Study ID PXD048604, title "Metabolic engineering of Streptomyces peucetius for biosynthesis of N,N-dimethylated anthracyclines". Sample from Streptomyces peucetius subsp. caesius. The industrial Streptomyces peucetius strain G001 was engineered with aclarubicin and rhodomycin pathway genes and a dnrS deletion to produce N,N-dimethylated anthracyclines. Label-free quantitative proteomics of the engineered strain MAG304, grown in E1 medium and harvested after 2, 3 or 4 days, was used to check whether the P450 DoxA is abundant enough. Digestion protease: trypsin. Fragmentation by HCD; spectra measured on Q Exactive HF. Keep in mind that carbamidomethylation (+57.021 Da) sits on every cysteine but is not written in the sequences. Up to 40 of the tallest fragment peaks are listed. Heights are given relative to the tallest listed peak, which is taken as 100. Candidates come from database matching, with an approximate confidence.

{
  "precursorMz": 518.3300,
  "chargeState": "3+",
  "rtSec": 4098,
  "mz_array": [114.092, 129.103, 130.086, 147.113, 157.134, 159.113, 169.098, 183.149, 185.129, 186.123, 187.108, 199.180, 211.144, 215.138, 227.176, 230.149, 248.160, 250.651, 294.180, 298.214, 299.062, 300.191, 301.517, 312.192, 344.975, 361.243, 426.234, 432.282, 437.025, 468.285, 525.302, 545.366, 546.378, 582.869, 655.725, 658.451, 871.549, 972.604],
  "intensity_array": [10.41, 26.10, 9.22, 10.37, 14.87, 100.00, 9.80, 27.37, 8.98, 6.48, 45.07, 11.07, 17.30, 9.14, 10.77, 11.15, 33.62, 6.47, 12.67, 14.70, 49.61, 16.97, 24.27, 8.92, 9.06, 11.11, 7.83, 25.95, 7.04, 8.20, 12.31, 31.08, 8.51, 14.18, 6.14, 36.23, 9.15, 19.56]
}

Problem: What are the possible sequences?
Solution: SVIAPLTNVLIALTK (near certain, 99%)

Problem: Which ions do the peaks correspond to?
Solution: {"159.113": "a2", "187.108": "b2", "658.451": "y6", "248.160": "y2", "545.366": "y5", "183.149": "int(PL-CO)", "129.103": "y1-H2O", "432.282": "y4", "972.604": "y9", "211.144": "int(PL)", "300.191": "b3", "157.134": "int(IA-CO)", "298.214": "int(LIA)", "582.869": "y11-H2O^2+", "294.180": "int(PLT-H2O)", "525.302": "int(PLTNV)", "230.149": "y2-H2O", "361.243": "y3", "199.180": "int(LI-CO)", "227.176": "int(LI)", "147.113": "y1", "169.098": "b2-H2O", "130.086": "y1-NH3", "871.549": "y8", "215.138": "int(LT)", "185.129": "int(IA)", "312.192": "int(PLT)", "468.285": "b5", "426.234": "int(PLTN)"}